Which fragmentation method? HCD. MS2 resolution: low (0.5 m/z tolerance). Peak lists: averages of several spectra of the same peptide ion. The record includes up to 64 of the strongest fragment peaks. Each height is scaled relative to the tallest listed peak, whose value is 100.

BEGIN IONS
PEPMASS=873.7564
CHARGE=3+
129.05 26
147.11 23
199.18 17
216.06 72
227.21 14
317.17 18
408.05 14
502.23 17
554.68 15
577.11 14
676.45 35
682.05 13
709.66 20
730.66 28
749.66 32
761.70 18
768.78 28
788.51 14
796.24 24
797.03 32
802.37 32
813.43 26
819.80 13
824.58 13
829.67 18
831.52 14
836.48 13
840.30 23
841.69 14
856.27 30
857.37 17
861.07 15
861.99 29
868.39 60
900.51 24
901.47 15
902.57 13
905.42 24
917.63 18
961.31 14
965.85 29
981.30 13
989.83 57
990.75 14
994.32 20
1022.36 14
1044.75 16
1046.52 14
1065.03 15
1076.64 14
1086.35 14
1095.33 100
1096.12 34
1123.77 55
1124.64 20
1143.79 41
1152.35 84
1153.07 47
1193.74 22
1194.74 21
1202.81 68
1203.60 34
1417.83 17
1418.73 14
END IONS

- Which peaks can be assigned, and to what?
  y(1) (147.11), y(5) (502.23), y(7) (676.45), y(8) (813.43), y(9) (900.51), y(13) (1417.83), y(13)(2+) (709.66), y(15)(2+) (861.07), y(16)(2+) (917.63), y(17)(2+) (961.31), y(18)(2+) (989.83), y(20)(2+) (1095.33), y(20)(3+) (730.66), y(21)(2+) (1123.77), y(21)(3+) (749.66), y(23)(2+) (1202.81), y(23)(3+) (802.37), y(24)(3+) (840.30), b(2) (216.06), b(3) (317.17), y(23)-H2O(2+) (1193.74), b(2)-NH3 (199.18), y(22)(3+) or b(22)(3+) (768.78), y(19)(2+) or y(10)-NH3 (1046.52), y(22)(2+) or b(22)(2+) (1152.35), y(9) M+1 (901.47), y(13) M+1 (1418.73)

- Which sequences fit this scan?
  {"TNTGGPNGSIRFPQEYSHSSNAGIK": 0.99}